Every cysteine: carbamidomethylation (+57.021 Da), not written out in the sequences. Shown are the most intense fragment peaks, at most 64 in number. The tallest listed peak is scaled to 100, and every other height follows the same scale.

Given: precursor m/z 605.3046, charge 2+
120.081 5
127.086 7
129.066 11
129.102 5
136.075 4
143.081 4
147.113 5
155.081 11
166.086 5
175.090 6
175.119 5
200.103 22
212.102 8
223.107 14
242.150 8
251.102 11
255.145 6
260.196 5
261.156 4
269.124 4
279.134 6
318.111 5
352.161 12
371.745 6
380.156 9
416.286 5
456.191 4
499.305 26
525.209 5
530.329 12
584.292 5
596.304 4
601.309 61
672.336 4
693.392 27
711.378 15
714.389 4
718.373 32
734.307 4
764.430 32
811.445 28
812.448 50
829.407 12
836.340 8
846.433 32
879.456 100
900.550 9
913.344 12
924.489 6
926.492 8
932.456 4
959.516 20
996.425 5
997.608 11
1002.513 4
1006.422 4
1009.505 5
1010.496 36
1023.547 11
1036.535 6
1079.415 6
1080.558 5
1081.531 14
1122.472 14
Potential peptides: {"GAAMDAYNGVLK": "good"}
Monoisotopic mass: 1208.5860 Da; Error: +7.2 ppm; Explained intensity: 34%; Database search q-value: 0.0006; Cleavage: one end was not made by the enzyme
Ion assignments:
- 129.07: b2+
- 129.10: y1-H2O+
- 136.08: imm. Y
- 147.11: y1+
- 200.10: b3+
- 260.20: y2+
- 318.11: int. AMD
- 416.29: y4+
- 530.33: y5+
- 693.39: y6+
- 764.43: y7+
- 879.46: y8+
- 1010.50: y9+
- 1081.53: y10+

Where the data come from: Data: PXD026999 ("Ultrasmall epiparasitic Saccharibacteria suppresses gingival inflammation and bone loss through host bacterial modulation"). The sample analysed here came from Schaalia odontolytica. Sample conditions: material: cell wall; medium: brain heart infusion (BHI) broth; time: 24 h growth; extract: mutanolysin-released cell wall proteins. Digest: trypsin. The experiment used Orbitrap Fusion as its mass spectrometer.